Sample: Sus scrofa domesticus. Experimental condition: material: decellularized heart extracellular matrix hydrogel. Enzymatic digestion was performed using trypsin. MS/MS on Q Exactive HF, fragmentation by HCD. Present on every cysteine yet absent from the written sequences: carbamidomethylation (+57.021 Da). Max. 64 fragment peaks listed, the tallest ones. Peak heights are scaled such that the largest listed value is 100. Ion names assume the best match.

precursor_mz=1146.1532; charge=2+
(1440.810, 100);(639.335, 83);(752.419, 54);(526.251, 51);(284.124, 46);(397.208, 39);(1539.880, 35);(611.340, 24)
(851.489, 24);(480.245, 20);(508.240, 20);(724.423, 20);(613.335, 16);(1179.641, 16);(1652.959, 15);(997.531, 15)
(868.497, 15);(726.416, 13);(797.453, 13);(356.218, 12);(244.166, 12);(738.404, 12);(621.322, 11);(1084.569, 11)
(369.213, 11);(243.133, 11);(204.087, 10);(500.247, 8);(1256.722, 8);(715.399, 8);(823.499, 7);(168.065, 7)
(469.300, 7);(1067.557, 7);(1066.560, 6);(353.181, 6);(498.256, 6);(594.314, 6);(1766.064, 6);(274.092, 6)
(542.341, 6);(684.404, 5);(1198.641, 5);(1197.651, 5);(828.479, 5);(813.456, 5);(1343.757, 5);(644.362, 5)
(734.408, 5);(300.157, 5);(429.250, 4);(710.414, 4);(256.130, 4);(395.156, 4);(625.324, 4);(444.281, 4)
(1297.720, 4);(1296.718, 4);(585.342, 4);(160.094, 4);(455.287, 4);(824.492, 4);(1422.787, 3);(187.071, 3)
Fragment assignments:
y(2) 244.17
y(4) 444.28
y(6) 644.36
y(7) 715.40
y(8) 828.48
y(12) 1256.72
y(13) 1343.76
y(14) 1440.81
y(15) 1539.88
y(16) 1652.96
b(3) 284.12
b(4) 397.21
b(5) 526.25
b(6) 639.34
b(7) 752.42
b(8) 851.49
y(14)-H2O 1422.79
b(5)-H2O 508.24
b(6)-H2O 621.32
b(7)-H2O 734.41
a(3) 256.13
a(4) 369.21
a(5) 498.26
a(6) 611.34
a(7) 724.42
internal-GE 187.07
internal-EL 243.13
internal-GEL 300.16
internal-PSPA 353.18
internal-LEL 356.22
internal-PAFI 429.25
internal-ELIV 455.29
internal-LELI 469.30
internal-PSPAF 500.25
internal-PSPAFI 613.34
Call: PGELELIVPSPAFILAAESLPK
Match confidence: 99%
Modified residues: none
Formula: C108H175N23O31
Backbone bonds with an ion: 13 of 21
Neutral mass: 2290.292 Da
Stretches of unproven order: P1-E3, P11-I14, A17-E18, S19-L20, P21-K22